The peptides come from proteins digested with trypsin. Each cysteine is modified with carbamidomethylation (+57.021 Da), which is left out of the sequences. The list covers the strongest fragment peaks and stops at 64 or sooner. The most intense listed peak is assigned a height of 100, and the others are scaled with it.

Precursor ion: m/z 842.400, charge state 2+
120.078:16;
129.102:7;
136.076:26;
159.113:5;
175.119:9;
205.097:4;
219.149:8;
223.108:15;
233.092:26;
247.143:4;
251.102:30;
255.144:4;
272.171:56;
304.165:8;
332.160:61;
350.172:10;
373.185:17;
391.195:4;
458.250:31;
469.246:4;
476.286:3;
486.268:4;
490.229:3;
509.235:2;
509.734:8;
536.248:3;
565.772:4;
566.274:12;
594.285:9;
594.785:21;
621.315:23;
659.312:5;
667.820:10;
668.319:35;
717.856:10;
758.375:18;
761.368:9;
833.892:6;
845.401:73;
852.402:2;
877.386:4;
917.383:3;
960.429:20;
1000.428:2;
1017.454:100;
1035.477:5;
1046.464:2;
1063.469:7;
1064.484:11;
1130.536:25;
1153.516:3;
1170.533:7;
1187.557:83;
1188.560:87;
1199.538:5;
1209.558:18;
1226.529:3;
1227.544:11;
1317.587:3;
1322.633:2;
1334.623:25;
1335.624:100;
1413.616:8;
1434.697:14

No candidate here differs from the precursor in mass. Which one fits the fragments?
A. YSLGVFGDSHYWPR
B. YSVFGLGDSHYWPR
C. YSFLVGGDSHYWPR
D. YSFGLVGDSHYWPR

Final answer: B, YSVFGLGDSHYWPR.

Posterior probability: 0.99
What each peak is: 175.119 -> y1 | 272.171 -> y2 | 458.250 -> y3 | 621.315 -> y4 | 758.375 -> y5 | 845.401 -> y6 | 960.429 -> y7 | 1017.454 -> y8 | 509.235 -> y8^2+ | 1130.536 -> y9 | 565.772 -> y9^2+ | 1187.557 -> y10 | 594.285 -> y10^2+ | 1334.623 -> y11 | 667.820 -> y11^2+ | 251.102 -> b2 | 350.172 -> b3 | 1063.469 -> b10 | 255.144 -> y2-17 | 1000.428 -> y8-17 | 1170.533 -> y10-17 | 1317.587 -> y11-17 | 659.312 -> y11-17^2+ | 233.092 -> b2-18 | 332.160 -> b3-18 | 536.248 -> b5-18 | 223.108 -> a2 | 833.892 -> precursor-17^2+ | 205.097 -> internal FG | 219.149 -> internal VF-28 | 247.143 -> internal VF | 304.165 -> internal VFG | 391.195 -> internal SVFG | 136.076 -> immonium Y | 1188.560 -> y10 isotope